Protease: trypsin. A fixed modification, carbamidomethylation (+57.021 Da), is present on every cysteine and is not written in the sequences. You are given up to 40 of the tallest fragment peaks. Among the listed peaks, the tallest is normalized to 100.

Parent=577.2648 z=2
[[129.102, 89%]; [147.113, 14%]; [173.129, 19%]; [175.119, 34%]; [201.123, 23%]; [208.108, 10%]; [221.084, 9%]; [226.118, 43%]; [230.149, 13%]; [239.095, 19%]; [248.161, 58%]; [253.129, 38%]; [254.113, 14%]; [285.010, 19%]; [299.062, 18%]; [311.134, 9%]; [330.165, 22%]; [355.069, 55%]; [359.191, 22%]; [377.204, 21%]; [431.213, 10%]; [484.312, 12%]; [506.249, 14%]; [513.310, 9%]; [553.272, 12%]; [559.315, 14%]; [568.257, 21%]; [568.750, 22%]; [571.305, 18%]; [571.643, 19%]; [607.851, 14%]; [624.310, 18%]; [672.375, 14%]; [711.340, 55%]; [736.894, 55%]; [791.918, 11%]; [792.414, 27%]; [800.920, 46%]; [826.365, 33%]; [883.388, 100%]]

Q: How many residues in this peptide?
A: Residues: 10.

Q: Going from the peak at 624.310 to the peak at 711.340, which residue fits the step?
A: A gap of 87.030 fits serine (S), residue mass 87.032.

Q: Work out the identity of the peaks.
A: 175.119 = y1 +R, 553.272 = y4 +YNT, 624.310 = y5 +A, 711.340 = y6 +S, 826.365 = y7 +D, 883.388 = y8 +G, 506.249 = y9^2 +K, 253.129 = b2-18, 254.113 = b2-17, 311.134 = b3-17, 568.257 = prec-18^2, 568.750 = prec-17^2

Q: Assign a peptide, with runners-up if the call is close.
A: (fo)-NKGDSAYNTR, 85%